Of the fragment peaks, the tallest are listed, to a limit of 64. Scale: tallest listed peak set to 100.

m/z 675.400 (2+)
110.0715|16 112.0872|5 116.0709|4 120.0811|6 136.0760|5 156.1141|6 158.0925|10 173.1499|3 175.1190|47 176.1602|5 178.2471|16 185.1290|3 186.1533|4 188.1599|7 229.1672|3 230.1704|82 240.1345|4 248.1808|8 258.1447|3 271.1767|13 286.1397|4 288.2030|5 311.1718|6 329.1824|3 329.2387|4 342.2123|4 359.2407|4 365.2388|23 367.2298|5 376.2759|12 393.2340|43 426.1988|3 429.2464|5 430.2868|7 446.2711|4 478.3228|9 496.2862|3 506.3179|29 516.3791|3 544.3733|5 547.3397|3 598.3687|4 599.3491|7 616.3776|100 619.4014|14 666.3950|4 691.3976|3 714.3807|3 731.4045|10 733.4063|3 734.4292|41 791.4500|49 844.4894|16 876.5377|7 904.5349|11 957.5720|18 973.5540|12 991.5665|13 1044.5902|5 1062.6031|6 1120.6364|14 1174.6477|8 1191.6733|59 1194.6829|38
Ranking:
1. [+229.1629]-YILDGISALR (near certain, 99%)
Calculated monoisotopic mass: 1348.7917 Da; Matched intensity: 71%; From protein: Interleukin-6 (IL6, P05231); Protein positions: 59-68; Taxon: Homo sapiens; Neutral mass: 1348.785 Da; Order not shown by the fragments: none
Assignments: 112.0872 -> Imm-R-NH3 | 136.0760 -> Imm-Y | 158.0925 -> y1-NH3 | 175.1190 -> y1 | 185.1290 -> internal AL | 230.1704 -> cleaved tag | 240.1345 -> internal GIS-H2O | 258.1447 -> internal GIS | 271.1767 -> y2-NH3 | 286.1397 -> internal LDG | 288.2030 -> y2 | 329.1824 -> internal GISA | 342.2123 -> y3-NH3 | 359.2407 -> y3 | 365.2388 -> a1 | 393.2340 -> b1 | 429.2464 -> y4-NH3 | 446.2711 -> y4 | 478.3228 -> a2 | 506.3179 -> b2 | 598.3687 -> y6-H2O | 599.3491 -> y6-NH3 | 616.3776 -> y6 | 619.4014 -> b3 | 666.3950 -> parent-H2O^2 | 714.3807 -> y7-NH3 | 731.4045 -> y7 | 734.4292 -> b4 | 791.4500 -> b5 | 844.4894 -> y8 | 876.5377 -> a6 | 904.5349 -> b6 | 957.5720 -> y9 | 973.5540 -> b7-H2O | 991.5665 -> b7 | 1044.5902 -> b8-H2O | 1062.6031 -> b8

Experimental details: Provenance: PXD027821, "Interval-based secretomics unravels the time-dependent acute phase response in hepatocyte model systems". Material from Homo sapiens was analysed. The proteins were cleaved with trypsin. Mass spectrometer used: Q Exactive.